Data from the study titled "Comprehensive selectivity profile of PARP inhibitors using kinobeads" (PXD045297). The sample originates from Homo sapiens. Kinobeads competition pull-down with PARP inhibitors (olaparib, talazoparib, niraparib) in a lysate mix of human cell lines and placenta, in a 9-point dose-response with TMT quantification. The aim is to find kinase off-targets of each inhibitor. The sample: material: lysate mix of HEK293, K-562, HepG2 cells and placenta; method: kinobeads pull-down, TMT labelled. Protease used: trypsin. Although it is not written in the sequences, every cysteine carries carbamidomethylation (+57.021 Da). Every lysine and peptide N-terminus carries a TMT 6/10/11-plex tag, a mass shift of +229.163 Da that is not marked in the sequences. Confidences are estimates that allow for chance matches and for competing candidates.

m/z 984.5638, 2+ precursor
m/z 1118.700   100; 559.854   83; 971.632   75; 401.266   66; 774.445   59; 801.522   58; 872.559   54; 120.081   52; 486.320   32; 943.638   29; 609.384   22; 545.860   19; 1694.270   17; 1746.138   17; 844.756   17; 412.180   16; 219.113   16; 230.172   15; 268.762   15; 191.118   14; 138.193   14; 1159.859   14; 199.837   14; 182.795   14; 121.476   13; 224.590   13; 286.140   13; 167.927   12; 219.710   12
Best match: KVDAVFVGTGDLFAA
Estimated confidence: very likely, 90%
Elemental formula: C86[13C]8H148N18[15N]2O25
Precursor mass error: -0.2 ppm
Bond coverage: 6 of 14
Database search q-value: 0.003
Neutral mass: 1967.113 Da
Order not fixed by the main ion series: K1-D3, G8-D11, L12-A15
Assignments:
m/z 120.081: imm. F
m/z 191.118: internal-FA-28
m/z 219.113: internal-FA
m/z 230.172: intact tag
m/z 286.140: internal-VDA
m/z 609.384: b(7)^2+
m/z 774.445: b(11)^2+
m/z 801.522: b(3)
m/z 872.559: b(4)
m/z 943.638: a(5)
m/z 971.632: b(5)
m/z 1118.700: b(6)